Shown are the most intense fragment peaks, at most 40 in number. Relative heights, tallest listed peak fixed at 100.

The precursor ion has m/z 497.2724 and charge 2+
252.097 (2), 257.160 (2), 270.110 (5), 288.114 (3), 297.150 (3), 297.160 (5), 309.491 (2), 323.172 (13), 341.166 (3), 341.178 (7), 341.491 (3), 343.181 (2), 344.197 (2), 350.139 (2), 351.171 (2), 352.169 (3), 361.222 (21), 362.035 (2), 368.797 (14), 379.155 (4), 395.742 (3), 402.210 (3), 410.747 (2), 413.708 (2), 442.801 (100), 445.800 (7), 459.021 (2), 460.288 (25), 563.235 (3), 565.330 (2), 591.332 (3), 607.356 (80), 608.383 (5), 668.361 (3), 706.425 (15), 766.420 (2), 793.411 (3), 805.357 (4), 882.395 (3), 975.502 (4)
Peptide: EGTVFVSVR - 0.99
Mods: none
Theoretical neutral mass: 992.5291 Da
Precursor mass error: +1.2 ppm
Matched intensity: 41%
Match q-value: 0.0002
Protein: Carbamoyl phosphate synthase large chain (carB, Q57C24)
Taxon: Brucella abortus
Fragment matches: 361.222: y3+, 460.288: y4+, 607.356: y5+, 706.425: y6+, 257.160: y2-NH3+, 344.197: y3-NH3+, 270.110: b3-H2O+

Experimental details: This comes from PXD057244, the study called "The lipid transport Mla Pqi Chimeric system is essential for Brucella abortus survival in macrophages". Sample: Brucella abortus. Sample details: material: cell lysate; extract: Strep-tag affinity pull-down of MpcA (MagStrep XT beads). Proteolysis: trypsin. Recorded on timsTOF Pro.